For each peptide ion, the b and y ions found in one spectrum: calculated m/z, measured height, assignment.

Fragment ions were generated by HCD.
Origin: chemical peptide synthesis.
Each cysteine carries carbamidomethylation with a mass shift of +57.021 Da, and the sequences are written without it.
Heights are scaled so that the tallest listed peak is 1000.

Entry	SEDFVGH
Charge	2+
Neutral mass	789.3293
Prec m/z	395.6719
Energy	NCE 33
|m/z|int|label|
|---|---|---|
|156.077|790|y1|
|213.098|1000|y2|
|217.082|230|b2|
|230.121|10|y4^2+|
|312.167|270|y3|
|332.109|70|b3|
|459.235|90|y4|
|574.262|190|y5|
|703.305|10|y6|

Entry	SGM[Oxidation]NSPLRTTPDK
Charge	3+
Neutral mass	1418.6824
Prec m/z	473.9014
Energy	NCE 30
|m/z|int|label|
|---|---|---|
|145.061|280|b2|
|147.113|360|y1|
|262.140|70|y2|
|292.096|100|b3|
|359.193|430|y3|
|406.139|50|b4|
|415.740|40|y7^2+|
|460.240|30|y4|
|464.267|660|y8^2+|
|493.171|10|b5|
|507.783|570|y9^2+|
|561.288|70|y5|
|564.804|1000|y10^2+|
|638.322|440|y11^2+|
|666.832|360|y12^2+|
|717.389|30|y6|
|830.473|30|y7|
|927.526|250|y8|
|1014.558|50|y9|
|1128.601|20|y10|

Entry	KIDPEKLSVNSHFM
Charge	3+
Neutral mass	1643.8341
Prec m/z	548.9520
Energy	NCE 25
|m/z|int|label|
|---|---|---|
|150.058|222|y1|
|297.127|333|y2|
|357.213|444|b3|
|412.747|222|b7^2+|
|635.261|222|y5|
|644.821|1000|y11^2+|
|674.865|556|b12^2+|
|702.335|667|y12^2+|
|711.404|111|b6|
|748.399|111|b13^2+|
|758.877|556|y13^2+|
|821.361|333|y7|

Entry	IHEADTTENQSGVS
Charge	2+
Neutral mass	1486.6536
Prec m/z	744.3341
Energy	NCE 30
|m/z|int|label|
|---|---|---|
|106.050|50|y1|
|205.118|560|y2|
|251.150|670|b2|
|262.140|130|y3|
|349.172|260|y4|
|380.193|310|b3|
|449.201|80|b8^2+|
|451.230|160|b4|
|477.230|70|y5|
|506.223|430|b9^2+|
|566.257|360|b5|
|570.252|620|b10^2+|
|591.273|160|y6|
|613.768|430|b11^2+|
|642.279|340|b12^2+|
|667.305|360|b6|
|691.813|90|b13^2+|
|768.352|370|b7|
|897.395|1000|b8|
|1011.438|460|b9|
|1139.496|670|b10|
|1226.528|310|b11|
|1283.550|910|b12|

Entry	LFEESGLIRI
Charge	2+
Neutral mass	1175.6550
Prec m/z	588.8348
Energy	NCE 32
|m/z|int|label|
|---|---|---|
|132.102|10|y1|
|261.160|290|b2|
|288.203|90|y2|
|390.202|60|b3|
|401.287|90|y3|
|514.371|40|y4|
|519.245|10|b4|
|523.287|30|b9^2+|
|532.293|20|y9^2+|
|571.393|180|y5|
|658.425|400|y6|
|787.467|480|y7|
|916.510|1000|y8|
|1045.568|10|b9|
|1063.578|210|y9|

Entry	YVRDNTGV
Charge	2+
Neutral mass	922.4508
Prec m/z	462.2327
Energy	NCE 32
|m/z|int|label|
|---|---|---|
|118.086|580|y1|
|175.108|670|y2|
|263.139|100|b2|
|276.155|60|y3|
|324.659|60|b5^2+|
|375.182|80|b6^2+|
|419.240|170|b3|
|534.267|110|b4|
|648.310|670|b5|
|661.326|680|y6|
|749.358|450|b6|
|760.395|330|y7|
|806.379|1000|b7|

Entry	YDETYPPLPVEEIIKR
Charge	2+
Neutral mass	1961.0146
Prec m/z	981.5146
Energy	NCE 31
|m/z|int|label|
|---|---|---|
|175.119|50|y1|
|279.098|110|b2|
|408.140|70|b3|
|416.298|10|y3|
|492.298|80|y8^2+|
|509.188|90|b4|
|529.382|20|y4|
|548.840|10|y9^2+|
|597.366|40|y10^2+|
|645.893|1000|y11^2+|
|658.425|30|y5|
|672.251|20|b5|
|787.467|20|y6|
|886.536|20|y7|
|983.588|260|y8|
|1096.672|30|y9|
|1193.725|230|y10|
|1290.778|930|y11|
|1453.841|40|y12|
|1554.889|20|y13|

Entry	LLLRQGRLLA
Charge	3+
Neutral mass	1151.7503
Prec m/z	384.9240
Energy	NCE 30
|m/z|int|label|
|---|---|---|
|203.139|10|y2|
|227.175|40|b2|
|407.256|40|y7^2+|
|419.275|70|b7^2+|
|463.798|920|y8^2+|
|475.817|40|b8^2+|
|520.340|1000|y9^2+|
|529.346|20|y5|
|657.404|50|y6|

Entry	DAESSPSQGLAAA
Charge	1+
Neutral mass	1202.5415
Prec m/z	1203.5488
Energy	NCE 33
|m/z|int|label|
|---|---|---|
|161.092|43|y2|
|187.071|351|b2|
|232.129|43|y3|
|316.114|638|b3|
|345.213|32|y4|
|402.235|21|y5|
|403.146|160|b4|
|490.178|287|b5|
|530.293|213|y6|
|587.231|64|b6|
|617.325|43|y7|
|674.263|64|b7|
|714.378|1000|y8|
|801.410|64|y9|
|802.321|85|b8|
|859.343|309|b9|
|972.427|128|b10|
|1043.464|85|b11|
|1114.501|32|b12|

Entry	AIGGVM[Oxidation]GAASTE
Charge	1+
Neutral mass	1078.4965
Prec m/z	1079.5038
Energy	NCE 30
|m/z|int|label|
|---|---|---|
|185.128|104|b2|
|299.171|273|b4|
|336.140|117|y3|
|398.240|390|b5|
|535.236|169|y6|
|545.275|377|b6|
|602.297|455|b7|
|673.334|1000|b8|
|682.271|506|y7|
|744.371|662|b9|
|831.403|234|b10|
|895.383|286|y10|

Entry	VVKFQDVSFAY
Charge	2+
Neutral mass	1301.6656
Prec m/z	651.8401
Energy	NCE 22
|m/z|int|label|
|---|---|---|
|182.081|690|y1|
|199.144|240|b2|
|253.118|1000|y2|
|327.239|50|b3|
|400.187|180|y3|
|408.734|30|b7^2+|
|452.250|70|b8^2+|
|474.307|40|b4|
|487.219|290|y4|
|525.785|210|b9^2+|
|561.303|520|b10^2+|
|586.287|40|y5|
|602.366|200|b5|
|701.314|90|y6|
|717.393|130|b6|
|816.461|580|b7|
|829.373|40|y7|
|903.493|360|b8|
|976.441|130|y8|
|1050.562|730|b9|
|1104.536|460|y9|
|1121.599|510|b10|
|1203.604|30|y10|

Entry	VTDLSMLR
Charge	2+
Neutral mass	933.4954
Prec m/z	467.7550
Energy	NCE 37
|m/z|int|label|
|---|---|---|
|175.119|420|y1|
|201.123|280|b2|
|288.203|70|y2|
|316.150|180|b3|
|419.243|130|y3|
|506.276|550|y4|
|619.360|890|y5|
|734.387|1000|y6|
|835.434|680|y7|

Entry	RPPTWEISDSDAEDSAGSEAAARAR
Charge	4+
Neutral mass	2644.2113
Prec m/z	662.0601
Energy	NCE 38
|m/z|int|label|
|---|---|---|
|175.119|340|y1|
|246.156|70|y2|
|254.161|120|b2|
|308.188|70|y6^2+|
|384.195|110|b6^2+|
|416.225|50|y8^2+|
|444.736|120|y9^2+|
|452.262|70|b4|
|480.254|110|y10^2+|
|484.253|60|b8^2+|
|523.771|820|y11^2+|
|581.284|360|y12^2+|
|615.369|100|y6|
|638.341|250|b5|
|645.805|420|y13^2+|
|681.324|600|y14^2+|
|738.837|160|y15^2+|
|767.383|1000|b6|
|782.353|400|y16^2+|
|839.867|150|y17^2+|
|880.468|130|b7|
|883.383|300|y18^2+|
|1082.526|120|b9|
|1161.561|50|y12|

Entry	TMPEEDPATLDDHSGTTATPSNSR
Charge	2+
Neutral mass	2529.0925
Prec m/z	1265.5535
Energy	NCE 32
|m/z|int|label|
|---|---|---|
|175.119|50|y1|
|233.095|60|b2|
|262.151|40|y2|
|376.194|40|y3|
|560.279|580|y5|
|661.326|190|y6|
|703.260|20|b6|
|723.316|40|y14^2+|
|732.363|100|y7|
|830.382|50|y16^2+|
|833.411|130|y8|
|865.901|20|y17^2+|
|871.350|30|b8|
|914.427|1000|y18^2+|
|934.459|70|y9|
|971.940|100|y19^2+|
|991.480|170|y10|
|1036.462|50|y20^2+|
|1078.512|250|y11|
|1085.482|20|b10|
|1149.510|570|y22^2+|
|1215.571|350|y12|
|1330.598|210|y13|
|1445.625|150|y14|
|1558.709|100|y15|
|1659.757|90|y16|
|1827.847|150|y18|
|1942.874|20|y19|